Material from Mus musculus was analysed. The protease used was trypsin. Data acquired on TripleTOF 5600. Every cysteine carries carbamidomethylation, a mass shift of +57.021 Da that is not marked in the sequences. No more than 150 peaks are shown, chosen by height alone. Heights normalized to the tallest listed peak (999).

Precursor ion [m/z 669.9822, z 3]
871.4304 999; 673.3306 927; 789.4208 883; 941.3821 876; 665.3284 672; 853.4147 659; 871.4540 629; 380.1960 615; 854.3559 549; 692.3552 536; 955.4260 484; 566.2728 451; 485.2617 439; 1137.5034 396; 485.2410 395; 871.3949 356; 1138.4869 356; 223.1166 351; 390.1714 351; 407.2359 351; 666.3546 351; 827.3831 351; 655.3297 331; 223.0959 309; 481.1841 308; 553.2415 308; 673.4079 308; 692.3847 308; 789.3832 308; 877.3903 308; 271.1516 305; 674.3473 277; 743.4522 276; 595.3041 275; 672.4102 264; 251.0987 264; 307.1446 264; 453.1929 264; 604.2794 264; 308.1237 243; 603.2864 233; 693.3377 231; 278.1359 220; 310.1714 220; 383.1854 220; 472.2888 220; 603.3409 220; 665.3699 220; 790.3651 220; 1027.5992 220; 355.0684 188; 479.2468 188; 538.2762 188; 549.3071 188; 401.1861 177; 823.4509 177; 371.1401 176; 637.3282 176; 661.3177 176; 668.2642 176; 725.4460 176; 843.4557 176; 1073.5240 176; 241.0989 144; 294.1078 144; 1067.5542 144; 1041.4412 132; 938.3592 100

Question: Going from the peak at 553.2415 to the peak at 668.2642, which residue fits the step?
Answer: It works out to 115.0227, which fits aspartate (D) (residue mass 115.0269).

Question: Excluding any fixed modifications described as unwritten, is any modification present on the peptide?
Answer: Yes, as follows: oxidation on M15.

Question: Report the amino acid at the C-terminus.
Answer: Lysine (K)

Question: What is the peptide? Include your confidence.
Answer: NRVDTSPTPVSWDVM(+15.99)CK
P(correct): 0.99
Could also be: none close

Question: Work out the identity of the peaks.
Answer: 271.1516 [b2], 307.1446 [y2], 485.2410 [b4], 553.2415 [y4], 604.2794 [y5-CH4SO], 668.2642 [y5], 673.3306 [b6], 853.4147 [b8-H2O], 854.3559 [y6], 871.4304 [b8], 877.3903 [y7-CH4SO], 941.3821 [y7], 1067.5542 [b10], 1137.5034 [y9]